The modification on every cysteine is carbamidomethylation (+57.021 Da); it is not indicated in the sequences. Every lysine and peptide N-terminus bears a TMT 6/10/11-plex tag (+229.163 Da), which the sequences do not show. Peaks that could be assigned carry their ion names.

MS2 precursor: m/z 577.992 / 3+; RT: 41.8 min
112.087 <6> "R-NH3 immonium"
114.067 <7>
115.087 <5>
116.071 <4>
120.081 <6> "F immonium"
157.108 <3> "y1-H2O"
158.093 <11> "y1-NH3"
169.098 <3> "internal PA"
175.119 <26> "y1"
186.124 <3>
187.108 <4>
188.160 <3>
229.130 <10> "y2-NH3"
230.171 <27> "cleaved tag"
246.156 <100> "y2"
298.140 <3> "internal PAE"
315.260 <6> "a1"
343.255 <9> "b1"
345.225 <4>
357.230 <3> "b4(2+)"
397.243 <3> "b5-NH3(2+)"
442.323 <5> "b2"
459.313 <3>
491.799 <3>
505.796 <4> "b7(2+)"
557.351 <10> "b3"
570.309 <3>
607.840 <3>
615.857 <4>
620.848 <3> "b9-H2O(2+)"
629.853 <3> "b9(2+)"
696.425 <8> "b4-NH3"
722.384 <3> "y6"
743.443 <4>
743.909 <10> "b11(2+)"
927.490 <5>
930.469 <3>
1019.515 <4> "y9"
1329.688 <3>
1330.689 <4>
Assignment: IVDRPAEFTIDAR, probability 99%
Elemental formula: C74[13C]4H127N20[15N]O23 | Bonds covered: 8 of 12 | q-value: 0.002 | Protein: Filamin-C (Flnc, Q8VHX6) | Measured neutral mass: 1730.954 Da

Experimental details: Species of origin: Mus musculus. Conditions of this sample: strain: C57BL/6 background; material: tibialis anterior muscle; health: mixed: healthy and Duchenne muscular dystrophy models; time: 16 weeks of age; multiplexed genotypes: wild type, mdx, mdx52 (3 mice each); fraction: IEF fraction 46. Proteins were subjected to digestion with trypsin. The instrument was Q Exactive, and the fragmentation method was HCD.